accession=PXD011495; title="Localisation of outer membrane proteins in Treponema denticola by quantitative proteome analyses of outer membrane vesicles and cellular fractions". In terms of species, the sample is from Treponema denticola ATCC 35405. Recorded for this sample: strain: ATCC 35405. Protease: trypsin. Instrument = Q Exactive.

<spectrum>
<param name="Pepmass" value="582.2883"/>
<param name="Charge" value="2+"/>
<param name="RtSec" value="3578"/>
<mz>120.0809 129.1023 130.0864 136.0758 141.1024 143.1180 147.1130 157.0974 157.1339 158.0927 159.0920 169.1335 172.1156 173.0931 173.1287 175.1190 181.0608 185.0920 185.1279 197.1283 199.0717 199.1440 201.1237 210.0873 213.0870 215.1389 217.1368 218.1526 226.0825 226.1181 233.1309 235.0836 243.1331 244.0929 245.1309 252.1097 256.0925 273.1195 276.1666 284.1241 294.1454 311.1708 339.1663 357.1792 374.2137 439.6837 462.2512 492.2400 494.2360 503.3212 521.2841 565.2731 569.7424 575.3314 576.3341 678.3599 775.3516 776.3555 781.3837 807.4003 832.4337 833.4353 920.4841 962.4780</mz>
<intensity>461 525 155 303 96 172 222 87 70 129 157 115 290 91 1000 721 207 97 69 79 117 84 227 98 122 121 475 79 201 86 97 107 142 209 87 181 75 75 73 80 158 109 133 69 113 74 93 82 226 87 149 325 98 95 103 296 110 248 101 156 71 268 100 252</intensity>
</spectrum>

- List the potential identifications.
  ENLELAGFDR, 99%

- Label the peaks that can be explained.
  175.1190 = y1, 494.2360 = y4, 565.2731 = y5, 678.3599 = y6, 807.4003 = y7, 920.4841 = y8, 244.0929 = b2, 357.1792 = b3, 158.0927 = y1-NH3, 273.1195 = y2-NH3, 226.0825 = b2-H2O, 339.1663 = b3-H2O, 120.0809 = imm. F

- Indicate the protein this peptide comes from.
  Pyridine nucleotide-disulphide oxidoreductase family protein (TDE_2167, Q73KQ0), residues 796 to 805.